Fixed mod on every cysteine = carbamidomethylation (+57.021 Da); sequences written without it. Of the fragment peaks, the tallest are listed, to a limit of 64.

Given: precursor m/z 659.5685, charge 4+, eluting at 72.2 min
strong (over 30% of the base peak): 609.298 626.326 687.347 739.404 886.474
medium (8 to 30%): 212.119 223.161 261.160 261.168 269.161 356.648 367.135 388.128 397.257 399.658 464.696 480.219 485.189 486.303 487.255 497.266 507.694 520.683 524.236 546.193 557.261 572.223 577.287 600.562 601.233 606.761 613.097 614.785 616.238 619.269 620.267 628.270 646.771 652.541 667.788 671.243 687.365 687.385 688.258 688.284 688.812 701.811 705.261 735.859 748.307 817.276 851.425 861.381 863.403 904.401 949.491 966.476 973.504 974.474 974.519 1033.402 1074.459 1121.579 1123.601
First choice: LQQGYDHSYYFIFSFINDHIK [90%]
Modified residues: none; Chemical formula: C126H171N29O34; Calculated mass: 2634.2543 Da; Share of listed intensity explained: 34%; Order not fixed by the main ion series: L1-Y10, I12-F13, N17-D18, H19-K21
Interpreted peaks: 397.26: y3, 626.33: y5, 739.40: y6, 886.47: y7, 973.50: y8, 487.26: y8²⁺, 628.27: b10²⁺, 701.81: b11²⁺, 609.30: y5-NH3, 688.28: b6-NH3, 1074.46: b9-H2O, 619.27: b10-H2O²⁺, 367.14: internal-NDH, 480.22: internal-INDH

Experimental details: Proteolysis was carried out with trypsin. Instrument = timsTOF Pro.